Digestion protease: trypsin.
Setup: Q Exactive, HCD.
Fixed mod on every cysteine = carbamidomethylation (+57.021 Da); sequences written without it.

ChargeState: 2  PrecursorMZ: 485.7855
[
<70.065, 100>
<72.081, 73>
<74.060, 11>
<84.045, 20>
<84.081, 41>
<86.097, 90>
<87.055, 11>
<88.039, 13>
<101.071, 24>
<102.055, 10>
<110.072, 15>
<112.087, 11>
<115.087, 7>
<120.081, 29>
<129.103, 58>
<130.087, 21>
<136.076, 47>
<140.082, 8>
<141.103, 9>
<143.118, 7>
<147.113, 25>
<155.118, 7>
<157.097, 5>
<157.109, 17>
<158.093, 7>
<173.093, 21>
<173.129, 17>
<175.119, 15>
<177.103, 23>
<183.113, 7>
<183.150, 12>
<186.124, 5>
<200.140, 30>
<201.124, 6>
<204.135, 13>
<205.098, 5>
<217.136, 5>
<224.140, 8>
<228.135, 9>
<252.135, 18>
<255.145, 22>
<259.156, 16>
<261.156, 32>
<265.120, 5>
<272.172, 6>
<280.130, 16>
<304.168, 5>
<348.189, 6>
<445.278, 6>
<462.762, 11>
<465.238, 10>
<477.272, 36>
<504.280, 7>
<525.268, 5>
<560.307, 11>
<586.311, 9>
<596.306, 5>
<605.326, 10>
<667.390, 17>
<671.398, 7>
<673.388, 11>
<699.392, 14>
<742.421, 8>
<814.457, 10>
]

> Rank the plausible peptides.
RFPQGLPR, 0.90

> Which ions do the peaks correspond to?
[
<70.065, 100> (immonium P)
<72.081, 73> (n/a)
<74.060, 11> (n/a)
<84.045, 20> (immonium Q-NH3)
<84.081, 41> (n/a)
<86.097, 90> (immonium L/I)
<87.055, 11> (n/a)
<88.039, 13> (n/a)
<101.071, 24> (immonium Q)
<102.055, 10> (n/a)
<110.072, 15> (n/a)
<112.087, 11> (immonium R-NH3)
<115.087, 7> (n/a)
<120.081, 29> (immonium F)
<129.103, 58> (n/a)
<130.087, 21> (n/a)
<136.076, 47> (n/a)
<140.082, 8> (n/a)
<141.103, 9> (n/a)
<143.118, 7> (n/a)
<147.113, 25> (n/a)
<155.118, 7> (n/a)
<157.097, 5> (n/a)
<157.109, 17> (y1-H2O)
<158.093, 7> (y1-NH3)
<173.093, 21> (n/a)
<173.129, 17> (n/a)
<175.119, 15> (y1)
<177.103, 23> (n/a)
<183.113, 7> (n/a)
<183.150, 12> (n/a)
<186.124, 5> (n/a)
<200.140, 30> (n/a)
<201.124, 6> (n/a)
<204.135, 13> (n/a)
<205.098, 5> (n/a)
<217.136, 5> (n/a)
<224.140, 8> (n/a)
<228.135, 9> (n/a)
<252.135, 18> (n/a)
<255.145, 22> (y2-NH3)
<259.156, 16> (n/a)
<261.156, 32> (n/a)
<265.120, 5> (n/a)
<272.172, 6> (y2)
<280.130, 16> (n/a)
<304.168, 5> (n/a)
<348.189, 6> (n/a)
<445.278, 6> (n/a)
<462.762, 11> (n/a)
<465.238, 10> (n/a)
<477.272, 36> (precursor-NH3++)
<504.280, 7> (n/a)
<525.268, 5> (n/a)
<560.307, 11> (n/a)
<586.311, 9> (b5)
<596.306, 5> (n/a)
<605.326, 10> (n/a)
<667.390, 17> (y6)
<671.398, 7> (a6)
<673.388, 11> (n/a)
<699.392, 14> (b6)
<742.421, 8> (n/a)
<814.457, 10> (y7)
]

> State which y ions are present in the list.
y1, y2, y6 and y7.